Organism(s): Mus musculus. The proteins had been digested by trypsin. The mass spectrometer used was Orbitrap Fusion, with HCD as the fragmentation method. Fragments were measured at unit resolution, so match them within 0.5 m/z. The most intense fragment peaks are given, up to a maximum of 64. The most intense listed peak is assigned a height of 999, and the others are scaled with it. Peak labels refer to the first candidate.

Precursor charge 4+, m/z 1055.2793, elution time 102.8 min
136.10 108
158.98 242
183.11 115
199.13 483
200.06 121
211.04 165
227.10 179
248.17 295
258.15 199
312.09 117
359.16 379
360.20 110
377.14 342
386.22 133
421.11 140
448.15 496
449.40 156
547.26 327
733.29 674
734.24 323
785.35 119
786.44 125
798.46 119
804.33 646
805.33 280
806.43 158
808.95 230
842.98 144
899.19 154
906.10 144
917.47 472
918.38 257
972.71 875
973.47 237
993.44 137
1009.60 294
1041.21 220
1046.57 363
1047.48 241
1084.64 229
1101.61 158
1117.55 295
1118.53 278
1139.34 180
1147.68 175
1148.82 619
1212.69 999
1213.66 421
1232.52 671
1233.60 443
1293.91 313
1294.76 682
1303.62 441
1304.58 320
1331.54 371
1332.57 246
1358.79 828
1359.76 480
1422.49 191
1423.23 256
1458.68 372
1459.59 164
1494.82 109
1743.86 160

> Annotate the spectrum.
248.17 is y(2), 377.14 is y(3), 448.15 is y(4), 547.26 is y(5), 733.29 is y(6), 804.33 is y(7), 917.47 is y(8), 1046.57 is y(9), 1117.55 is y(10), 1232.52 is y(11), 1303.62 is y(12), 1147.68 is y(20)²⁺, 1331.54 is y(36)³⁺, 227.10 is b(2), 899.19 is b(17)²⁺, 1041.21 is b(19)²⁺, 1084.64 is b(20)²⁺, 1148.82 is b(21)²⁺, 1212.69 is b(22)²⁺, 808.95 is b(22)³⁺, 1293.91 is b(23)²⁺, 1358.79 is b(24)²⁺, 906.10 is b(24)³⁺, 1422.49 is b(25)²⁺, 1458.68 is b(26)²⁺, 972.71 is b(26)³⁺, 1743.86 is b(32)²⁺, 359.16 is y(3)-H2O, 199.13 is a(2), 786.44 is y(7)-H2O or a(8), 136.10 is imm(Y), 158.98 is imm(W), 360.20 is y(3)-H2O 13C, 734.24 is y(6) 13C, 805.33 is y(7) 13C, 918.38 is y(8) 13C, 1047.48 is y(9) 13C, 1233.60 is y(11) 13C, 1304.58 is y(12) 13C

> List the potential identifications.
LISDTVGQRVDEIDAAIQRSQQYEQAADAELAWVAETK (99%)

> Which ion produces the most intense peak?
The peak at m/z 1212.69 belongs to b(22)²⁺, i.e. the first 22 residues (LISDTVGQRVDEIDAAIQRSQQ), charge 2+.

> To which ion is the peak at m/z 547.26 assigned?
m/z 547.26 = y(5); the last 5 residues (VAETK), charge 1+.

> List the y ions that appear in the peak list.
y2, y3, y4, y5, y6, y7, y8, y9, y10, y11, y12, y20 and y36.

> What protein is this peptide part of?
Microtubule-actin cross-linking factor 1, isoforms 6/7 (Macf1, Q69ZZ9), residues 1576 to 1613.